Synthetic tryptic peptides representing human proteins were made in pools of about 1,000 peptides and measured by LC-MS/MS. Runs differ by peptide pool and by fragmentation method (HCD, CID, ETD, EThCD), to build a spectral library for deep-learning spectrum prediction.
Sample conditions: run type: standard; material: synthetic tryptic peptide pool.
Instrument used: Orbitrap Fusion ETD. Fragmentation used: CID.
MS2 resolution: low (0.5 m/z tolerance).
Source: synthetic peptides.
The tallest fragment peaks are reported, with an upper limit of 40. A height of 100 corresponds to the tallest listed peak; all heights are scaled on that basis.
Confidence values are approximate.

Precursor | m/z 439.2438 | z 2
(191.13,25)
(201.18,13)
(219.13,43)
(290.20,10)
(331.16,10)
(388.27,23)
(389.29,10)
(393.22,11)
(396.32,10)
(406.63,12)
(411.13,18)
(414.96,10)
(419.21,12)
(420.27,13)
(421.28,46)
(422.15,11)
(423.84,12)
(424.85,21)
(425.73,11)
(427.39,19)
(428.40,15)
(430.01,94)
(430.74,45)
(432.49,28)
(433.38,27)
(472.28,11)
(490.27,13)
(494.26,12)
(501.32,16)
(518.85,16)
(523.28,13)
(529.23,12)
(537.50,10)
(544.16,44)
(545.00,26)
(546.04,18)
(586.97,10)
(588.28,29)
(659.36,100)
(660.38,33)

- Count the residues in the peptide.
  It contains 9 residues.

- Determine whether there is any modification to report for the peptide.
  No, there is none to report.

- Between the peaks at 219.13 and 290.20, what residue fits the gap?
  Measured gap 71.07 versus residue mass 71.04: a match to alanine (A).

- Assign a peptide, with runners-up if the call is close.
  FAASIGSPK
Probability: 0.99

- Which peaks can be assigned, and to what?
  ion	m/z
a2	191.13
b2-H2O	201.18
b2	219.13
b3	290.20
y3	331.16
y4	388.27
precursor-H2O++	430.01
b5-H2O	472.28
b5	490.27
y5	501.32
b6-H2O	529.23
y6	588.28
y7	659.36
y7 isotope	660.38

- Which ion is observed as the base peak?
  The signal at m/z 659.36 is annotated y7: the last 7 residues (ASIGSPK), charge 1+.

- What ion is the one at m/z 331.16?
  The signal at m/z 331.16 is annotated y3: the last 3 residues (SPK), charge 1+.

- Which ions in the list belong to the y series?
  y3, y4, y5, y6 and y7.